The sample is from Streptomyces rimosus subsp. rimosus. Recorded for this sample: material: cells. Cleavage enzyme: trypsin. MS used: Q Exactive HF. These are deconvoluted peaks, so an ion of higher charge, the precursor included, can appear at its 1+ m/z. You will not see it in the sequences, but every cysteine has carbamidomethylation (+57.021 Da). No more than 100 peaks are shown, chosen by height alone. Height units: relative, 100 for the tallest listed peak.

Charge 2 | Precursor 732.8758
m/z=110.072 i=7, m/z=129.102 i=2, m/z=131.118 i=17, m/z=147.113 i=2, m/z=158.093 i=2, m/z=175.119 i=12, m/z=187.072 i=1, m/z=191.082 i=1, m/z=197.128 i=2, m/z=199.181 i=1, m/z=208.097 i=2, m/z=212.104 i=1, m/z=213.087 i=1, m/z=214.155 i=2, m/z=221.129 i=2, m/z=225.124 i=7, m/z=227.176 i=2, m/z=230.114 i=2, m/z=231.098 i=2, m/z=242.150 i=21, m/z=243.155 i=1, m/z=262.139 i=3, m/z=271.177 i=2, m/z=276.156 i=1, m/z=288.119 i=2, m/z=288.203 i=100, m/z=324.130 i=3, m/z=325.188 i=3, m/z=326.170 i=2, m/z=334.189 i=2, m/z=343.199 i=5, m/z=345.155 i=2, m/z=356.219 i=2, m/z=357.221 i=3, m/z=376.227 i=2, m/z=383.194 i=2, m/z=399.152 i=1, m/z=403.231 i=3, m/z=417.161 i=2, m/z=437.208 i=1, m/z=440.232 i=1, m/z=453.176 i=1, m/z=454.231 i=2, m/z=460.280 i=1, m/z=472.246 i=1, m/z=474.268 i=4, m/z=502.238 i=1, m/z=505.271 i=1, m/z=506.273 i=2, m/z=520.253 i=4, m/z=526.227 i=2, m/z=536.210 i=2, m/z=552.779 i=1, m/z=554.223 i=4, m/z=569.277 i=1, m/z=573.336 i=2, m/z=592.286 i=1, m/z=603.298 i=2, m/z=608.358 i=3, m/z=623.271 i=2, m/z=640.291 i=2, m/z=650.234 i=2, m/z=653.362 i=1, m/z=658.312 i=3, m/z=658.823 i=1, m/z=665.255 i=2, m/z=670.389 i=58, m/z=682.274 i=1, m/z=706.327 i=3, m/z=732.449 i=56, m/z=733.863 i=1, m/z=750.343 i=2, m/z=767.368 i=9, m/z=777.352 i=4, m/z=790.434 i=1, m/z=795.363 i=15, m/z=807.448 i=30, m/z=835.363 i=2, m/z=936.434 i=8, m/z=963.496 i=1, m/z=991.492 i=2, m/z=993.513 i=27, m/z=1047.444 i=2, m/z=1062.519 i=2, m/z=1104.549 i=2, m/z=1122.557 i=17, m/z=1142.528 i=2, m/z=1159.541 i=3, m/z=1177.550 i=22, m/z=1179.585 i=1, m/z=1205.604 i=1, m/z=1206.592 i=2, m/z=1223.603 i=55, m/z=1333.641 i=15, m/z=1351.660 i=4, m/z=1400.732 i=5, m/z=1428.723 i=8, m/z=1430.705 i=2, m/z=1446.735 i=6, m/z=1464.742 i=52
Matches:
#1 LQTEGEHPVADLR (0.99)
Mass error: +0.1 ppm; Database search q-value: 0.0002; Source protein: Ferritin-like domain-containing protein (SRIMR7_27815, A0ABY3Z868); Location: 385-397; Species: Streptomyces rimosus; Order not shown by the fragments: G5-E6
Annotation:
175.119,y1 +R
288.203,y2 +L
403.231,y3 +D
474.268,y4 +A
573.336,y5 +V
670.389,y6 +P
807.448,y7 +H
993.513,y9 +GE
1122.557,y10 +E
1223.603,y11 +T
1351.660,y12 +Q
242.150,b2 +LQ
343.199,b3 +T
472.246,b4 +E
795.363,b7 +GEH
991.492,b9 +PV
1062.519,b10 +A
1177.550,b11 +D
158.093,y1-NH3
271.177,y2-NH3
653.362,y6-NH3
1104.549,y10-H2O
552.779,y10-H2O^2+
603.298,y11-H2O^2+
1333.641,y12-H2O
225.124,b2-NH3
325.188,b3-H2O
326.170,b3-NH3
454.231,b4-H2O
640.291,b6-H2O
777.352,b7-H2O
1159.541,b11-H2O
214.155,a2
767.368,a7
963.496,a9
1464.742,prec
187.072,internal EG
197.128,internal PV
212.104,internal QT-H2O
213.087,internal TE-H2O
230.114,internal QT
231.098,internal TE
288.119,internal TEG
324.130,internal GEH
334.189,internal HPV
383.194,internal PVAD
417.161,internal TEGE
453.176,internal EGEH
110.072,imm. H
243.155,b2 isotope